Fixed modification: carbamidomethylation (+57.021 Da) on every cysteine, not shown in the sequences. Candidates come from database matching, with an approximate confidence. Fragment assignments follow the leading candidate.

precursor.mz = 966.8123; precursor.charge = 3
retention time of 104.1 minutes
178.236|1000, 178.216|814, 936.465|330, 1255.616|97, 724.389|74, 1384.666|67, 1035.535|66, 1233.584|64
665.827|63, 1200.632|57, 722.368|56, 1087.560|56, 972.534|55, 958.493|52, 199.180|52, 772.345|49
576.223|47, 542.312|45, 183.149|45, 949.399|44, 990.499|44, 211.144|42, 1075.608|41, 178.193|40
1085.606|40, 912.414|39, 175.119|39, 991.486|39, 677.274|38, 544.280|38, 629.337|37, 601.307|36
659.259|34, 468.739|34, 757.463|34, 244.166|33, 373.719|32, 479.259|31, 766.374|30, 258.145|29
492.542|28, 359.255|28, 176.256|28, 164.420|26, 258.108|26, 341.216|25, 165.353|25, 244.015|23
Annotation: 724.39 is y6; 936.47 is y8 +PD; 468.74 is y8++; 1035.54 is y9 +V; 1255.62 is y11 +GY; 1384.67 is y12 +E; 211.14 is b2 +IP; 542.31 is b5 +PPH; 1085.61 is b10; 1200.63 is b11 +D; 722.37 is b13++ +NE; 183.15 is a2; 258.11 is internal-AEG; 629.34 is internal-PPPHLS; 677.27 is internal-PDYAET
Peptide call: IPPPHLSPFVDNEAEGYVPDYAETIK
Match probability: 0.90
Modifications: none; Elemental formula: C134H196N30O42; Theoretical neutral mass: 2897.4123 Da; Error: +0.9 ppm; Intensity explained: 26%; Bonds covered: 10 of 25; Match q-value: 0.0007

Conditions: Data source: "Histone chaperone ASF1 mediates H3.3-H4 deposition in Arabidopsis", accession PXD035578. Sample species: Arabidopsis thaliana. Sample conditions: strain: Col-0; method: IP-MS, 140 min gradient, Orbitrap. Proteins were digested with trypsin. Fragmentation = HCD.